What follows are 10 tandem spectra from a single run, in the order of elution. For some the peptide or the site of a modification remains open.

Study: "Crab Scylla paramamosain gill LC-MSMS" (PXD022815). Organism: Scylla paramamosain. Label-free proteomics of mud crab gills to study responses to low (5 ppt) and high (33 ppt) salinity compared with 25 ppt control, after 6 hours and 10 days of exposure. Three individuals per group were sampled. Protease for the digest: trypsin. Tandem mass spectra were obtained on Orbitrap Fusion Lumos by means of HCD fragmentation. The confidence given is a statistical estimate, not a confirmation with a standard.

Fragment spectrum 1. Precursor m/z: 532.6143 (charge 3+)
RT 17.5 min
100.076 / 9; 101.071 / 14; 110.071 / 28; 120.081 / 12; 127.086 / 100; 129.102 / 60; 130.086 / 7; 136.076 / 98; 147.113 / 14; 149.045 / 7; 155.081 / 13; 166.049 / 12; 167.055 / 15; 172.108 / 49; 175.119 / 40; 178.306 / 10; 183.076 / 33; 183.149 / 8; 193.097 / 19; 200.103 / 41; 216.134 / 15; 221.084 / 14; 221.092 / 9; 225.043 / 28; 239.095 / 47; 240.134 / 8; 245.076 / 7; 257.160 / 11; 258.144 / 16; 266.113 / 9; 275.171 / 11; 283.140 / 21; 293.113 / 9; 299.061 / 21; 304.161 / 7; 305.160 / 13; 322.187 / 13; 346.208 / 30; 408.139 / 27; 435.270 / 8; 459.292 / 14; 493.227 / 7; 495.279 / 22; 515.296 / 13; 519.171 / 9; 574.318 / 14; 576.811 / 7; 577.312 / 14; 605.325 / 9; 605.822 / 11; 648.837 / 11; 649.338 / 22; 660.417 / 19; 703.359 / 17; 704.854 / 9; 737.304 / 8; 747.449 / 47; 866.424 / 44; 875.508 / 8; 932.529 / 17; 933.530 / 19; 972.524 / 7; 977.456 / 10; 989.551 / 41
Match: [+43.0058]-KQSGYGGQSKPIFR (confidence 0.65); or K[+43.0058]QSGYGGQSKPIFR (confidence 0.25)
Same sequence; the site is what is uncertain.
Measured neutral mass: 1594.821 Da
Assignments for the leading candidate:
m/z 175.119: y(1)+
m/z 322.187: y(2)+
m/z 435.270: y(3)+
m/z 660.417: y(5)+
m/z 747.449: y(6)+
m/z 875.508: y(7)+
m/z 932.529: y(8)+
m/z 989.551: y(9)+
m/z 495.279: y(9)++
m/z 576.811: y(10)++
m/z 605.325: y(11)++
m/z 648.837: y(12)++
m/z 172.108: b(1)+
m/z 305.160: y(2)-NH3+
m/z 515.296: y(4)-NH3+
m/z 972.524: y(9)-NH3+
m/z 283.140: b(2)-NH3+
m/z 101.071: imm. Q
m/z 120.081: imm. F
m/z 136.076: imm. Y
m/z 605.822: y(11)++ isotope
m/z 933.530: y(8)+ isotope

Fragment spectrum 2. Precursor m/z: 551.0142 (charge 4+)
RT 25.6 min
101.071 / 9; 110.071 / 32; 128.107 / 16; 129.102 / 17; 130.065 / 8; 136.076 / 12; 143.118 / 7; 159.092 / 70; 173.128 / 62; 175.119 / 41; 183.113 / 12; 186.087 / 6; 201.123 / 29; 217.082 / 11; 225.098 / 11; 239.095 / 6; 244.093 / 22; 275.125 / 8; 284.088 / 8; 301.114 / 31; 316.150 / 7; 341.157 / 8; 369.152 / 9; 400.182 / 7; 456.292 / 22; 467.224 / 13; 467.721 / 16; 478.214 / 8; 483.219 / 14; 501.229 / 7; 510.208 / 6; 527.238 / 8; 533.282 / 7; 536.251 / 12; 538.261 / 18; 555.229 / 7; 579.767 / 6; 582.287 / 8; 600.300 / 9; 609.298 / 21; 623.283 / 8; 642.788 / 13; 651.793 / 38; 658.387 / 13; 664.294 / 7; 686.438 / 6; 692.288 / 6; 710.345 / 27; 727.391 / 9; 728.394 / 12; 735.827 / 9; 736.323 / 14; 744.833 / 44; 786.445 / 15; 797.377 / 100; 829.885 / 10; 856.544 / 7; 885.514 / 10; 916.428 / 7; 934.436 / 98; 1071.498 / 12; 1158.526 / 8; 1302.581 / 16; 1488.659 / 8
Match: VTVDQGIWGSSHHSTAAYER (confidence 0.99)
Calculated mass: 2200.0297 Da; Protein: MICOS complex subunit MIC13 (O3P69_016338, A0AAW0TFM3); Measured neutral mass: 2200.028 Da
Assignments:
m/z 175.119: y(1)+
m/z 467.224: y(3)+
m/z 538.261: y(4)+
m/z 609.298: y(5)+
m/z 710.345: y(6)+
m/z 797.377: y(7)+
m/z 934.436: y(8)+
m/z 467.721: y(8)++
m/z 1071.498: y(9)+
m/z 536.251: y(9)++
m/z 1158.526: y(10)+
m/z 579.767: y(10)++
m/z 623.283: y(11)++
m/z 1302.581: y(12)+
m/z 651.793: y(12)++
m/z 1488.659: y(13)+
m/z 744.833: y(13)++
m/z 829.885: y(15)++
m/z 201.123: b(2)+
m/z 600.300: b(6)+
m/z 916.428: y(8)-H2O+
m/z 642.788: y(12)-H2O++
m/z 735.827: y(13)-H2O++
m/z 736.323: y(13)-NH3++
m/z 183.113: b(2)-H2O+
m/z 582.287: b(6)-H2O+
m/z 173.128: a(2)+
m/z 186.087: int. QG
m/z 225.098: int. SH
m/z 244.093: int. DQ
m/z 275.125: int. HH
m/z 301.114: int. DQG
m/z 316.150: int. TVD
m/z 369.152: int. GSSH
m/z 400.182: int. VDQG
m/z 101.071: imm. Q
m/z 110.071: imm. H
m/z 136.076: imm. Y
m/z 159.092: imm. W

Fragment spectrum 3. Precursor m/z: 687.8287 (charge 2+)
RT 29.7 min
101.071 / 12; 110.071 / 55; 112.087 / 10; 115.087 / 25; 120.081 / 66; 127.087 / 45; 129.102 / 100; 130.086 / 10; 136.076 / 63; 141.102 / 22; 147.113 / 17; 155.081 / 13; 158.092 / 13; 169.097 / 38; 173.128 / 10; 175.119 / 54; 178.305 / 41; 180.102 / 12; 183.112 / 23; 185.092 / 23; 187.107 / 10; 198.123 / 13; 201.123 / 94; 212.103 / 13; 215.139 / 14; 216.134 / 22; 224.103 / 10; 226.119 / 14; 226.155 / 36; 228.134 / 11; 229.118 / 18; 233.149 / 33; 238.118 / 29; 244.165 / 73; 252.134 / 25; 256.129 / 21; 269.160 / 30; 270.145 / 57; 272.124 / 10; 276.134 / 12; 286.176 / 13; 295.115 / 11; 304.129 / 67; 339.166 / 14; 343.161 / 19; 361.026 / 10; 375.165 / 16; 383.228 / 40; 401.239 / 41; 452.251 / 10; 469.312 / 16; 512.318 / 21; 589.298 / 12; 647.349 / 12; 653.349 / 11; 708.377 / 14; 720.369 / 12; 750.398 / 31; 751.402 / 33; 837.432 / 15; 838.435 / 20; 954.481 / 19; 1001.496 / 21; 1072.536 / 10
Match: [+27.9949]-QFAYSPGGVAHGR (confidence 0.75)
Measured neutral mass: 1373.643 Da
Assignments:
m/z 175.119: y(1)+
m/z 653.349: y(7)+
m/z 750.398: y(8)+
m/z 837.432: y(9)+
m/z 304.129: b(2)+
m/z 375.165: b(3)+
m/z 158.092: y(1)-NH3+
m/z 276.134: a(2)+
m/z 212.103: int. PGG
m/z 228.134: int. GVA
m/z 101.071: imm. Q
m/z 110.071: imm. H
m/z 112.087: imm. R-NH3
m/z 120.081: imm. F
m/z 136.076: imm. Y

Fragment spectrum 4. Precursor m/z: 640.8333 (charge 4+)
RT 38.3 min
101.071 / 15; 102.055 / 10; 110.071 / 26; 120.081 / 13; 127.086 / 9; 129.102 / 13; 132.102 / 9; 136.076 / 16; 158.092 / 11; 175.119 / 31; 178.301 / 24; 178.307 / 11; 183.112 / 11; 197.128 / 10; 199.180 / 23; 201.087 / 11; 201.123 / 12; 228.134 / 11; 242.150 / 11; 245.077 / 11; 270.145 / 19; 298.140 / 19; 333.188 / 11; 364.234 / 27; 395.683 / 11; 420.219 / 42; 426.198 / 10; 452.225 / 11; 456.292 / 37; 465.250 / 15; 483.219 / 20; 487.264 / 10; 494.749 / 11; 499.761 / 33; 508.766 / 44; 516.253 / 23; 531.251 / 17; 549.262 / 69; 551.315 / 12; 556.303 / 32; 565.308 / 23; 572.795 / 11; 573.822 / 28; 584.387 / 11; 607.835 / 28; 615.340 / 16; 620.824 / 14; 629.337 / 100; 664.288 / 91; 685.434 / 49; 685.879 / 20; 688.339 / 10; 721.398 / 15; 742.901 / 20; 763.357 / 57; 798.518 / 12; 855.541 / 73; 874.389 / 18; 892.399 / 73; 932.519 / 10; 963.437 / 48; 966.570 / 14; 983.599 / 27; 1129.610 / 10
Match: IIHAK[+43.0058]DHASIQINIAEVDESTGR (confidence 0.85)
Calculated mass: 2559.3041 Da; Measured neutral mass: 2559.304 Da
Assignments:
m/z 175.119: y(1)+
m/z 333.188: y(3)+
m/z 420.219: y(4)+
m/z 549.262: y(5)+
m/z 664.288: y(6)+
m/z 763.357: y(7)+
m/z 892.399: y(8)+
m/z 963.437: y(9)+
m/z 364.234: b(3)+
m/z 721.398: b(6)+
m/z 465.250: b(8)++
m/z 508.766: b(9)++
m/z 1129.610: b(10)+
m/z 565.308: b(10)++
m/z 629.337: b(11)++
m/z 685.879: b(12)++
m/z 742.901: b(13)++
m/z 158.092: y(1)-NH3+
m/z 531.251: y(5)-H2O+
m/z 874.389: y(8)-H2O+
m/z 499.761: b(9)-H2O++
m/z 556.303: b(10)-H2O++
m/z 620.824: b(11)-NH3++
m/z 199.180: a(2)+
m/z 183.112: int. SI-H2O
m/z 201.087: int. AE
m/z 201.123: int. SI
m/z 228.134: int. IN
m/z 242.150: int. IQ
m/z 245.077: int. DE
m/z 101.071: imm. Q
m/z 102.055: imm. E
m/z 110.071: imm. H

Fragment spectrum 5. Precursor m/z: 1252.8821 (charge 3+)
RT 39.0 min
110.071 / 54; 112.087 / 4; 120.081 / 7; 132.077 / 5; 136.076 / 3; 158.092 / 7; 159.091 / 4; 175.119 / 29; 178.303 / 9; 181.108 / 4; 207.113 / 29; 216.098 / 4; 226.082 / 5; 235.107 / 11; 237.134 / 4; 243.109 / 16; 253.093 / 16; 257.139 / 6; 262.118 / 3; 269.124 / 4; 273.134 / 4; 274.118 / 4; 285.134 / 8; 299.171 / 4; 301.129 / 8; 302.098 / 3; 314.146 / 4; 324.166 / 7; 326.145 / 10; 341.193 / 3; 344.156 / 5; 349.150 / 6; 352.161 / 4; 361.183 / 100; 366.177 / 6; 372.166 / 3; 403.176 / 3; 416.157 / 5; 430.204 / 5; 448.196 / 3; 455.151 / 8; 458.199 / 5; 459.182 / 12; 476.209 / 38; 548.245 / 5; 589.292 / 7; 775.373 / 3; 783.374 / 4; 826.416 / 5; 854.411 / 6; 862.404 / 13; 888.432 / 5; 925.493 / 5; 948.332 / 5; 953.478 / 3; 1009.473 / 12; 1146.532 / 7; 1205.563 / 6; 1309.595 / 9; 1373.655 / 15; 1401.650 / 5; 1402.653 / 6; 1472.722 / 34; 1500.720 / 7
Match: SFNQAPSRPSSGGGAVHDSDSQYDYHFSWLN[+0.9840]GER (confidence 0.90)
Calculated mass: 3755.6261 Da; Protein: DnaJ homolog subfamily C member 10 (O3P69_013691, A0AAW0SR35); Measured neutral mass: 3755.624 Da
Assignments:
m/z 175.119: y(1)+
m/z 361.183: y(3)+
m/z 476.209: y(4)+
m/z 589.292: y(5)+
m/z 775.373: y(6)+
m/z 862.404: y(7)+
m/z 1009.473: y(8)+
m/z 1146.532: y(9)+
m/z 1309.595: y(10)+
m/z 235.107: b(2)+
m/z 349.150: b(3)+
m/z 548.245: b(5)+
m/z 888.432: b(8)+
m/z 1401.650: b(15)+
m/z 1500.720: b(16)+
m/z 158.092: y(1)-NH3+
m/z 344.156: y(3)-NH3+
m/z 458.199: y(4)-H2O+
m/z 459.182: y(4)-NH3+
m/z 207.113: a(2)+
m/z 1373.655: a(15)+
m/z 1472.722: a(16)+
m/z 216.098: int. SQ
m/z 237.134: int. VH
m/z 243.109: int. NQ
m/z 253.093: int. HD
m/z 257.139: int. HF-CO
m/z 262.118: int. FN
m/z 273.134: int. YH-CO
m/z 274.118: int. SW
m/z 285.134: int. HF
m/z 301.129: int. YH
m/z 302.098: int. N[+0.9840]GE
m/z 314.146: int. NQA
m/z 341.193: int. PSR
m/z 352.161: int. VHD
m/z 372.166: int. HFS
m/z 416.157: int. DYH
m/z 448.196: int. YHF
m/z 455.151: int. HDSD
m/z 110.071: imm. H
m/z 112.087: imm. R-NH3
m/z 120.081: imm. F
m/z 136.076: imm. Y
m/z 159.091: imm. W
m/z 1402.653: b(15)+ isotope

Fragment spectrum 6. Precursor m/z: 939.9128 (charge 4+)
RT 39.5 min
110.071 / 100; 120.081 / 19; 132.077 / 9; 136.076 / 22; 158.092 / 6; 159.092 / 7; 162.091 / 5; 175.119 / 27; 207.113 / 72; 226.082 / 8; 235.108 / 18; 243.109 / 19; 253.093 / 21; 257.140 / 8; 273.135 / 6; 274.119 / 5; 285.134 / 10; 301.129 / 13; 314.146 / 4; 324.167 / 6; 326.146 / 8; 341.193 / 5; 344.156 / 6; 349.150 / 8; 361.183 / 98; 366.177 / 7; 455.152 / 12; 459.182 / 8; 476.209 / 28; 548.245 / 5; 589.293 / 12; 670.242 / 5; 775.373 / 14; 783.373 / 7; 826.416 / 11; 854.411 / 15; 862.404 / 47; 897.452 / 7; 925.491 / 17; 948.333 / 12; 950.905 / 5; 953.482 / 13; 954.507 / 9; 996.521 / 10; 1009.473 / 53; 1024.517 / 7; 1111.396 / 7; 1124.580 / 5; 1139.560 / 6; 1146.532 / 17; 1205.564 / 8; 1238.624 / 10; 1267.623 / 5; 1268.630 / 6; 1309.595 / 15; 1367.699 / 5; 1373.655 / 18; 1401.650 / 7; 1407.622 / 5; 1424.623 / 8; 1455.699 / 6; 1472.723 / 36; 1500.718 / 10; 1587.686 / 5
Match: SFNQAPSRPSSGGGAVHDSDSQYDYHFSWLN[+0.9840]GER (confidence 0.90)
Calculated mass: 3755.6261 Da; Protein: DnaJ homolog subfamily C member 10 (O3P69_013691, A0AAW0SR35); Measured neutral mass: 3755.622 Da
Assignments:
m/z 175.119: y(1)+
m/z 361.183: y(3)+
m/z 476.209: y(4)+
m/z 589.293: y(5)+
m/z 775.373: y(6)+
m/z 862.404: y(7)+
m/z 1009.473: y(8)+
m/z 1146.532: y(9)+
m/z 1309.595: y(10)+
m/z 1424.623: y(11)+
m/z 1587.686: y(12)+
m/z 235.108: b(2)+
m/z 349.150: b(3)+
m/z 548.245: b(5)+
m/z 1401.650: b(15)+
m/z 1500.718: b(16)+
m/z 158.092: y(1)-NH3+
m/z 344.156: y(3)-NH3+
m/z 459.182: y(4)-NH3+
m/z 207.113: a(2)+
m/z 1373.655: a(15)+
m/z 1472.723: a(16)+
m/z 243.109: int. NQ
m/z 253.093: int. HD
m/z 257.140: int. HF-CO
m/z 273.135: int. YH-CO
m/z 274.119: int. SW
m/z 285.134: int. HF
m/z 301.129: int. YH
m/z 314.146: int. NQA
m/z 341.193: int. PSR
m/z 455.152: int. HDSD
m/z 110.071: imm. H
m/z 120.081: imm. F
m/z 136.076: imm. Y
m/z 159.092: imm. W

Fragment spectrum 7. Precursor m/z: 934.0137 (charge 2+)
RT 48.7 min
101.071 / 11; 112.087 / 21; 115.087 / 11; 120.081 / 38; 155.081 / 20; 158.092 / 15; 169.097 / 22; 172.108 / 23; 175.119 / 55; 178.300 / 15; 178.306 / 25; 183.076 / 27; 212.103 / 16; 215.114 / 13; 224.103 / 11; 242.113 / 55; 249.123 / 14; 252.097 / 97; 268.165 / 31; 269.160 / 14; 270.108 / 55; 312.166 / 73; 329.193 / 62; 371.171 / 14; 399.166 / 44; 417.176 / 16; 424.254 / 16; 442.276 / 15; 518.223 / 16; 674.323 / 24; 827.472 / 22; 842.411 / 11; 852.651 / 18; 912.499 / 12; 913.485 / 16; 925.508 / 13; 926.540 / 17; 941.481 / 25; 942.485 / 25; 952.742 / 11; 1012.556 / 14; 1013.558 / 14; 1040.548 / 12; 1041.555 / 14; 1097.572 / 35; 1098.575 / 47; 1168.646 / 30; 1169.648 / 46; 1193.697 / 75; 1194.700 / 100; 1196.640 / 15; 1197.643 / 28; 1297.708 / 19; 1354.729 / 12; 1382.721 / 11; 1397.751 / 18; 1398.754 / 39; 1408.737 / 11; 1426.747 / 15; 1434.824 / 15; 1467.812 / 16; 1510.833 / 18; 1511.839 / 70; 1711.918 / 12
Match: [+27.9949]-GPSFTRPAVVGVQTLPGR (confidence 0.90)
Calculated mass: 1866.0112 Da; Measured neutral mass: 1866.013 Da
Assignments:
m/z 175.119: y(1)+
m/z 329.193: y(3)+
m/z 442.276: y(4)+
m/z 827.472: y(8)+
m/z 926.540: y(9)+
m/z 1193.697: y(12)+
m/z 183.076: b(2)+
m/z 270.108: b(3)+
m/z 417.176: b(4)+
m/z 518.223: b(5)+
m/z 674.323: b(6)+
m/z 842.411: b(8)+
m/z 941.481: b(9)+
m/z 1040.548: b(10)+
m/z 1097.572: b(11)+
m/z 1196.640: b(12)+
m/z 158.092: y(1)-NH3+
m/z 215.114: y(2)-NH3+
m/z 312.166: y(3)-NH3+
m/z 252.097: b(3)-H2O+
m/z 399.166: b(4)-H2O+
m/z 155.081: a(2)+
m/z 242.113: a(3)+
m/z 913.485: a(9)+
m/z 1012.556: a(10)+
m/z 1168.646: a(12)+
m/z 169.097: int. PA
m/z 249.123: int. FT
m/z 268.165: int. PAV
m/z 424.254: int. PAVVG
m/z 101.071: imm. Q
m/z 112.087: imm. R-NH3
m/z 120.081: imm. F
m/z 942.485: b(9)+ isotope
m/z 1013.558: a(10)+ isotope
m/z 1041.555: b(10)+ isotope
m/z 1098.575: b(11)+ isotope
m/z 1194.700: y(12)+ isotope

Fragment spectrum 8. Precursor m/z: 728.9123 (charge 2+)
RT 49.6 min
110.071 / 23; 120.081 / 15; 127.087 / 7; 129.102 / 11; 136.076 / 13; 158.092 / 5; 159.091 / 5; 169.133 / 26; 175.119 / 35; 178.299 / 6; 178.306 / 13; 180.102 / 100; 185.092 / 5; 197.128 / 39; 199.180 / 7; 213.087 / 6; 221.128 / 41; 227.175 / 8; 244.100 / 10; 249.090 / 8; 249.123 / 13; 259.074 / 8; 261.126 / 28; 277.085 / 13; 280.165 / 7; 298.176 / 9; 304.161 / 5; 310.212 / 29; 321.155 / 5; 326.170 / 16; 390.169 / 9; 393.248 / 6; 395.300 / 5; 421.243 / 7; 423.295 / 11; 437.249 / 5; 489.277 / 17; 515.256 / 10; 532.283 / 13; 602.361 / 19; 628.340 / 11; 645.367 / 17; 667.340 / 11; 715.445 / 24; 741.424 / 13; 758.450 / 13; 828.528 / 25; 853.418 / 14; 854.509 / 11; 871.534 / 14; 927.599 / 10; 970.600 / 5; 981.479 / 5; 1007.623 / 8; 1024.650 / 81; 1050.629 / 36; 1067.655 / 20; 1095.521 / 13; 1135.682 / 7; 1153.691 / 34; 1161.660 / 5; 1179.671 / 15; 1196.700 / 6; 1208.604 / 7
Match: LM[+15.9949]EPVLLLGK[+43.0058]ER (confidence 0.85)
Calculated mass: 1455.8119 Da; Measured neutral mass: 1455.810 Da
Assignments:
m/z 175.119: y(1)+
m/z 304.161: y(2)+
m/z 532.283: y(4)+
m/z 645.367: y(5)+
m/z 758.450: y(6)+
m/z 871.534: y(7)+
m/z 970.600: y(8)+
m/z 1067.655: y(9)+
m/z 1196.700: y(10)+
m/z 261.126: b(2)+
m/z 390.169: b(3)+
m/z 158.092: y(1)-NH3+
m/z 515.256: y(4)-NH3+
m/z 628.340: y(5)-NH3+
m/z 741.424: y(6)-NH3+
m/z 854.509: y(7)-NH3+
m/z 1050.629: y(9)-NH3+
m/z 1179.671: y(10)-NH3+
m/z 197.128: b(2)-CH4SO+
m/z 326.170: b(3)-CH4SO+
m/z 310.212: int. PVL
m/z 423.295: int. PVLL

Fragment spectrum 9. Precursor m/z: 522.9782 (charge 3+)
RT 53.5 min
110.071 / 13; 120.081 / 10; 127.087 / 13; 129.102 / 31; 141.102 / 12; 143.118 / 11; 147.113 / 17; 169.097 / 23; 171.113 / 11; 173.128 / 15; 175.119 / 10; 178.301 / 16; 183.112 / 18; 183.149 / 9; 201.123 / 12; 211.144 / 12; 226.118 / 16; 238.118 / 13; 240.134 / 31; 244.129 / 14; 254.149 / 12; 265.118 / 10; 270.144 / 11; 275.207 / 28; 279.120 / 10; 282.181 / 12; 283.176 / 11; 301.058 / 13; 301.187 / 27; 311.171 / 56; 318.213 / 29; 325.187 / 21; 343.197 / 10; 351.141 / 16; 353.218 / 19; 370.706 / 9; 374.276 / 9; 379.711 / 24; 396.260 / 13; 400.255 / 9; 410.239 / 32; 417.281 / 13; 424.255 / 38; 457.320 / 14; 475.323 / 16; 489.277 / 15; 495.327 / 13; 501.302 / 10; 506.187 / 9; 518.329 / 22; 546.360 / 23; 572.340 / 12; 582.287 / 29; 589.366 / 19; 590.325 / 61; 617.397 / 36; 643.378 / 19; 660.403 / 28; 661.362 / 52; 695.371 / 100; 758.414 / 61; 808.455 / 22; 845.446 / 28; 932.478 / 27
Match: LPAAAVGDIVAATVK[+43.0058]K (confidence 0.90)
Calculated mass: 1565.9141 Da; Measured neutral mass: 1565.913 Da
Assignments:
m/z 147.113: y(1)+
m/z 318.213: y(2)+
m/z 417.281: y(3)+
m/z 518.329: y(4)+
m/z 589.366: y(5)+
m/z 660.403: y(6)+
m/z 572.340: y(11)++
m/z 643.378: y(13)++
m/z 211.144: b(2)+
m/z 282.181: b(3)+
m/z 353.218: b(4)+
m/z 424.255: b(5)+
m/z 695.371: b(8)+
m/z 808.455: b(9)+
m/z 129.102: y(1)-H2O+
m/z 301.187: y(2)-NH3+
m/z 400.255: y(3)-NH3+
m/z 501.302: y(4)-NH3+
m/z 183.149: a(2)+
m/z 396.260: a(5)+
m/z 226.118: int. AAT-H2O
m/z 240.134: int. PAA
m/z 244.129: int. AAT
m/z 311.171: int. PAAA
m/z 343.197: int. VAAT
m/z 410.239: int. PAAAV

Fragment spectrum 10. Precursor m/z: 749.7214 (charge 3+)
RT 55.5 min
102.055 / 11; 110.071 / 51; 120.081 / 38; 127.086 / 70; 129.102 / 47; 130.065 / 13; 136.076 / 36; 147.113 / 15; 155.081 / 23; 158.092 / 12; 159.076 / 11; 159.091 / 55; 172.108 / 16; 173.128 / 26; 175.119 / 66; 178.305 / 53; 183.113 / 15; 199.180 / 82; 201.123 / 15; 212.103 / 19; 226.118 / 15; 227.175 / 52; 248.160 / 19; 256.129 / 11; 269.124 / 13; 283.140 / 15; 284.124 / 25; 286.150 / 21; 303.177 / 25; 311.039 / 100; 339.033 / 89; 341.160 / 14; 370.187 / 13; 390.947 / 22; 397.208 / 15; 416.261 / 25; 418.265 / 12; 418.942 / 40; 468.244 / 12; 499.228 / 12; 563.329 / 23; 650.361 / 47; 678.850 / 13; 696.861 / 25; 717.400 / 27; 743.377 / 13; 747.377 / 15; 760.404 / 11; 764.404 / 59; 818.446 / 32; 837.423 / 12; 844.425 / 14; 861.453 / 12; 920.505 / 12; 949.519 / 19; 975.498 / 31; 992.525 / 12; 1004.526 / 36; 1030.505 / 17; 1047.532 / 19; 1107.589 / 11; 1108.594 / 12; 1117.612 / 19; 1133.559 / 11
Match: LGPGWTGVSIESAGK[+43.0058]NSFIQR (confidence 0.40)
Measured neutral mass: 2246.142 Da
Assignments:
m/z 175.119: y(1)+
m/z 303.177: y(2)+
m/z 416.261: y(3)+
m/z 563.329: y(4)+
m/z 650.361: y(5)+
m/z 764.404: y(6)+
m/z 992.525: y(8)+
m/z 696.861: y(12)++
m/z 158.092: y(1)-NH3+
m/z 286.150: y(2)-NH3+
m/z 747.377: y(6)-NH3+
m/z 975.498: y(8)-NH3+
m/z 1133.559: y(10)-NH3+
m/z 1030.505: y(19)-NH3++
m/z 837.423: b(9)-H2O+
m/z 212.103: int. GPG
m/z 341.160: int. PGW
m/z 499.228: int. PGWTG
m/z 102.055: imm. E
m/z 120.081: imm. F
m/z 159.091: imm. W